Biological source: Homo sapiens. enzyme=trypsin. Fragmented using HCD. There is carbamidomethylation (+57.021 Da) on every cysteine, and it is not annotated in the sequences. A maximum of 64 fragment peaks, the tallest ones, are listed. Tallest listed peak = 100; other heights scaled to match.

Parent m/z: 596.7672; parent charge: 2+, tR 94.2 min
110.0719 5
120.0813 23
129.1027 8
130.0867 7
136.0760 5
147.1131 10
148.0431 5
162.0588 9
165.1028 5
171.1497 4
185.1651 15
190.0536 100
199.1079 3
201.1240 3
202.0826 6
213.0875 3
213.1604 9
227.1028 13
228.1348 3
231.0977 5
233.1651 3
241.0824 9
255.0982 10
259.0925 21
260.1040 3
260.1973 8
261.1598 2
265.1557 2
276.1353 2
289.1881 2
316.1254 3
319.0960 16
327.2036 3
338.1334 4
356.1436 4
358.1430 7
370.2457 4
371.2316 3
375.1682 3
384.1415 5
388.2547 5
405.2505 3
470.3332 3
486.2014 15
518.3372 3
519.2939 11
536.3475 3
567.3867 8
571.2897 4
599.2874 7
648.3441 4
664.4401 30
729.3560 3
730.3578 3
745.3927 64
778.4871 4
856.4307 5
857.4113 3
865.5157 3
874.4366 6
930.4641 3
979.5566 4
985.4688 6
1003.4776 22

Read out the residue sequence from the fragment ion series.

The precursor ion (m/z 596.7672, charge 2+) has a neutral mass of 1191.520 Da.

y ladder from the C-terminus, baseline water + proton = 19.018:
y1 147.1131: +128.0953 = K
y2 260.1973: +113.0842 = L/I
y3 388.2547: +128.0574 = Q
y4 519.2939: +131.0392 = M
y5 648.3441: +129.0502 = E
y6 745.3927: +97.0486 = P
y7 874.4366: +129.0439 = E
y8 1003.4776: +129.0410 = E
From the last y ion to the whole peptide (MH+): 189.05 = M(+15.99) with the terminal +42.01

Starting from a proton (1.007), the b series reads from the N-terminus:
b1 190.0536: +189.0463 = M(+15.99) with the terminal +42.01
b2 319.0960: +129.0424 = E

The assignment is [+42.0106]-M[+15.9949]EEPEMQLK, and calculation gives its mass as 1191.515 Da. Caveat: nothing in these steps tells L from I.

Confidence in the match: very high
Interpreted peaks: 147.1131 = y1; 260.1973 = y2; 388.2547 = y3; 519.2939 = y4; 648.3441 = y5; 745.3927 = y6; 874.4366 = y7; 1003.4776 = y8; 190.0536 = b1; 319.0960 = b2; 129.1027 = y1-H2O; 130.0867 = y1-NH3; 370.2457 = y3-H2O; 371.2316 = y3-NH3; 856.4307 = y7-H2O; 857.4113 = y7-NH3; 985.4688 = y8-H2O; 255.0982 = b2-CH4SO; 384.1415 = b3-CH4SO; 162.0588 = a1; 199.1079 = internal-EP-CO; 227.1028 = internal-EP; 231.0977 = internal-EE-CO; 241.0824 = internal-EE-H2O; 259.0925 = internal-EE; 338.1334 = internal-EEP-H2O; 356.1436 = internal-EEP; 358.1430 = internal-PEM; 486.2014 = internal-PEMQ; 599.2874 = internal-PEMQL